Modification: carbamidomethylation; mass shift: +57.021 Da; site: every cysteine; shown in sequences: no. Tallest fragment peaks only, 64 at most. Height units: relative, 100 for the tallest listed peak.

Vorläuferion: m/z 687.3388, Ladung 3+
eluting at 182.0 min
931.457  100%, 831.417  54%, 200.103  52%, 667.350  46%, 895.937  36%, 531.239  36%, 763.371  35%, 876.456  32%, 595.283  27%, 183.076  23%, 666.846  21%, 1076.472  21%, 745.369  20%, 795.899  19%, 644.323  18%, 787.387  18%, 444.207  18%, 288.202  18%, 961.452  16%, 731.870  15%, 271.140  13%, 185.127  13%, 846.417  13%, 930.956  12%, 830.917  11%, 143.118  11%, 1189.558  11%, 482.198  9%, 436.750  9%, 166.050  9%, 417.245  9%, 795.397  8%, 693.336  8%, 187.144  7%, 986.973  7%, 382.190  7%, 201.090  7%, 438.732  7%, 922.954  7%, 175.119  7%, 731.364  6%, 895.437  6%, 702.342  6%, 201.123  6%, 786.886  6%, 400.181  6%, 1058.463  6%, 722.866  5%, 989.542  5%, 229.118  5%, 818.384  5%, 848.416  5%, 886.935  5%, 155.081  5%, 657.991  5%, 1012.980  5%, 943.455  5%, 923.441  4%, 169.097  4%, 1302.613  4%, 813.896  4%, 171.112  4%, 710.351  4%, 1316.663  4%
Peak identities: y1+ +R at 175.119, y2+ +L at 288.202, y3+ +E at 417.245, y7++ at 436.750, y11++ at 666.846, y12++ +Q(+0.98) at 731.364, y13++ +Q at 795.397, y14++ +A at 830.917, y15++ +E at 895.437, y16++ +A at 930.956, b2+ +AQ at 200.103, b3+ +A at 271.140, b4+ +E at 400.181, b17++ at 943.455, y13-NH3++ at 786.886, b2-NH3+ at 183.076
Top candidate: AQAEAQQ(+0.98)PTFDALRDELR - highly likely; or AQAEAQ(+0.98)QPTFDALRDELR - less likely
Mods: deamidation on Q7; Monoisotopic mass: 2058.9970 Da; Precursor error: -1.2 ppm; Intensity explained: 23%; Protein: Plectin (PLEC, Q15149); Position in protein: 1274-1291; Neutral mass: 2058.995 Da; Residues whose order the peaks leave open: A1-Q2, P8-D11, A12-D15

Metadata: In terms of species, the sample is from Homo sapiens. Sample details: strain: U2OS; material: whole cell lysate; method: SILAC (light vs heavy arginine), Q Exactive Top10 DDA. Protein digestion was performed with trypsin. Fragmentation: HCD.